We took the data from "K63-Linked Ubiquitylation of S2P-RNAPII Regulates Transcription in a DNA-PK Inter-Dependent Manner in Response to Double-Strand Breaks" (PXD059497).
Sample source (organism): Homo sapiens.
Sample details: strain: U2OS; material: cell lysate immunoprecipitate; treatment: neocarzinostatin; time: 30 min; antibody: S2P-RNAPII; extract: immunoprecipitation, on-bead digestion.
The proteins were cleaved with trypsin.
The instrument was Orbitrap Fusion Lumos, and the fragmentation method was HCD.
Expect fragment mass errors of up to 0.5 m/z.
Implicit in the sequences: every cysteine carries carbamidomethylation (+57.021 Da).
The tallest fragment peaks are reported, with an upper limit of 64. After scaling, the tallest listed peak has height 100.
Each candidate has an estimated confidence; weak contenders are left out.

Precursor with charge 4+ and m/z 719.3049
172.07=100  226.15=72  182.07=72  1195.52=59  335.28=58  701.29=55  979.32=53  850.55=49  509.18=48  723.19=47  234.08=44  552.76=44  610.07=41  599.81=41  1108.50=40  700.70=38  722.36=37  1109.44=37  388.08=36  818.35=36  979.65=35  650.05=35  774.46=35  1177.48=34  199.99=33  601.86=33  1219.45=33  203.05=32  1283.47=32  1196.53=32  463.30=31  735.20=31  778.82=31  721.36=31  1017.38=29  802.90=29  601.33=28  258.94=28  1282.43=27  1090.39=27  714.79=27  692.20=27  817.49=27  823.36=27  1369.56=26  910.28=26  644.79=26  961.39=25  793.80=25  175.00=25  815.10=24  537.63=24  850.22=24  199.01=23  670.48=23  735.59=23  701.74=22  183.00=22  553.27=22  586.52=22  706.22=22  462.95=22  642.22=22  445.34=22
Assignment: QAPQGSRDSSSDSDSSSSEEEEEKTSK
ID confidence: 0.99
Elemental formula: C109H176N34O57
Calculated monoisotopic mass: 2873.1919 Da
Share of listed intensity explained: 38%
Backbone bonds with an ion: 13 of 26
Organism: Homo sapiens
Neutral mass: 2873.190 Da
Assigned peaks:
172.07=100[a(2)]  226.15=72[?]  182.07=72[b(2)-H2O]  1195.52=59[y(10)]  335.28=58[y(3)]  701.29=55[?]  979.32=53[y(8)]  850.55=49[y(7)]  509.18=48[?]  723.19=47[?]  234.08=44[y(2)]  552.76=44[?]  610.07=41[?]  599.81=41[?]  1108.50=40[y(9)]  700.70=38[?]  722.36=37[?]  1109.44=37[?]  388.08=36[?]  818.35=36[?]  979.65=35[?]  650.05=35[y(18)+++]  774.46=35[?]  1177.48=34[?]  199.99=33[b(2)]  601.86=33[?]  1219.45=33[?]  203.05=32[?]  1283.47=32[?]  1196.53=32[y(10) 13C]  463.30=31[y(4)]  735.20=31[?]  778.82=31[?]  721.36=31[y(6)]  1017.38=29[?]  802.90=29[?]  601.33=28[?]  258.94=28[?]  1282.43=27[y(11)]  1090.39=27[y(9)-H2O]  714.79=27[precursor-H2O++++]  692.20=27[?]  817.49=27[y(23)+++]  823.36=27[b(8)-NH3]  1369.56=26[y(12)]  910.28=26[?]  644.79=26[?]  961.39=25[y(8)-H2O]  793.80=25[?]  175.00=25[?]  815.10=24[?]  537.63=24[?]  850.22=24[?]  199.01=23[?]  670.48=23[?]  735.59=23[?]  701.74=22[?]  183.00=22[?]  553.27=22[?]  586.52=22[?]  706.22=22[?]  462.95=22[?]  642.22=22[?]  445.34=22[y(4)-H2O]